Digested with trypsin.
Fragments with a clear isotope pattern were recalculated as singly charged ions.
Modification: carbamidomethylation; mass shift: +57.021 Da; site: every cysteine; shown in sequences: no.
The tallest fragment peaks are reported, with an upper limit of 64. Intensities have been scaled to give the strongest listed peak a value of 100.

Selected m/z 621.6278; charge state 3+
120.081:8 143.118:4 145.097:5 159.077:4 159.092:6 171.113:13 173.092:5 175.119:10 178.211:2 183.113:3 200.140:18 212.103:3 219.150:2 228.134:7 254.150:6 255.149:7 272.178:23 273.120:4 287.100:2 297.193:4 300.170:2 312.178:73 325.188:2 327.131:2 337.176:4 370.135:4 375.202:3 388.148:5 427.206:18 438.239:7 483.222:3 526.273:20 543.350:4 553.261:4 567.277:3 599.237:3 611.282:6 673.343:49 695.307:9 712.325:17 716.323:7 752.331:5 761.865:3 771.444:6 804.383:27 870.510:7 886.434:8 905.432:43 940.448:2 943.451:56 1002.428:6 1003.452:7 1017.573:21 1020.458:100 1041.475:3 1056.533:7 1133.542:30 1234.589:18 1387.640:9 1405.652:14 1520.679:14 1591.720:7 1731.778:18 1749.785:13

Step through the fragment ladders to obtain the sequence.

The uncharged mass of the precursor at m/z 621.6278 (3+) is 1861.862 Da.

The y ladder begins at 19.018 (water plus a proton) and is read from the C-terminus:
y1 175.119: +156.101 = R
y2 312.178: +137.059 = H
y3 427.206: +115.028 = D
y4 526.273: +99.067 = V
y5 673.343: +147.070 = F
y6 804.383: +131.040 = M
y7 905.432: +101.049 = T
y8 1020.458: +115.026 = D
y9 1133.542: +113.084 = L/I
y10 1234.589: +101.047 = T
y12 1405.652: +171.063 = a gap, perhaps G + N
y13 1520.679: +115.027 = D
y14 1591.720: +71.041 = A
y16 1749.785: +158.065 = a gap, perhaps A + S, or G + T
Step from the final y ion to the whole peptide (MH+): 113.08 = L/I

So far the sequence reads L{158.065}AD{171.063}TLDTMFVDHR, with masses in place of the unread parts. L = Leu or Ile.

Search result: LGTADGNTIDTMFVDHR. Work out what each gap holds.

Gap 158.065 -> GT (158.069)
Gap 171.063 -> GN (171.064)
Calculated mass 1861.863 Da; observed 1861.862 Da.

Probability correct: 99%
Fragment ions:
175.12: y1 +R
312.18: y2 +H
427.21: y3 +D
526.27: y4 +V
673.34: y5 +F
337.18: y5++
804.38: y6 +M
905.43: y7 +T
1020.46: y8 +D
1133.54: y9 +I
567.28: y9++
1234.59: y10 +T
1405.65: y12 +GN
1520.68: y13 +D
1591.72: y14 +A
1749.79: y16 +GT
171.11: b2 +LG
1387.64: y12-H2O
752.33: y13-NH3++
1731.78: y16-H2O
254.15: b3-H2O
325.19: b4-H2O
611.28: b7-H2O
712.33: b8-H2O
143.12: a2
145.10: TA-CO internal
159.08: GT internal
173.09: TA internal
273.12: GNT internal
287.10: DGN internal
388.15: DGNT internal
120.08: immonium F